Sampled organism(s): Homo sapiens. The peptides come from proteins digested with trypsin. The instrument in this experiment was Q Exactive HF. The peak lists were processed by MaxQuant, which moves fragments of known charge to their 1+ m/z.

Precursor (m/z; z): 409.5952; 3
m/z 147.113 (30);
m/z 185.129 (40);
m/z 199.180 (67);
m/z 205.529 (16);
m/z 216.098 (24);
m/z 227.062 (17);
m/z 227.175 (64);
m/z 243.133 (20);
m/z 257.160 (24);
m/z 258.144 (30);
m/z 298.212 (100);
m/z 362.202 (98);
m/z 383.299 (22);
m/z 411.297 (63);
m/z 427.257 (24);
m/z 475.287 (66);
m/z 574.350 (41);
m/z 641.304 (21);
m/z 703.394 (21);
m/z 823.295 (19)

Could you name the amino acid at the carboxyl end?
That is lysine (K).

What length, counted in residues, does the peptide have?
It contains 11 residues.

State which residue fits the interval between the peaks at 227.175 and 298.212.
A residue mass of 71.037, that of alanine (A), matches the observed gap of 71.037.

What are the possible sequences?
LIALLEVLSQK [secure, 99%]

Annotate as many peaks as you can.
| m/z | ion |
|---|---|
| 298.212 | b3 |
| 362.202 | y3 |
| 199.180 | a2 |
| 475.287 | y4 |
| 227.175 | b2 |
| 411.297 | b4 |
| 574.350 | y5 |
| 185.129 | int. IA |
| 258.144 | y2-NH3 |
| 147.113 | y1 |
| 216.098 | int. SQ |
| 257.160 | y2-H2O |
| 427.257 | int. ALLE |
| 383.299 | a4 |
| 703.394 | y6 |
| 243.133 | int. LE |

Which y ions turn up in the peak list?
y1, y3, y4, y5 and y6.

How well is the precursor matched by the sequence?
From the calculated m/z, 409.5955, an error of -0.7 ppm follows.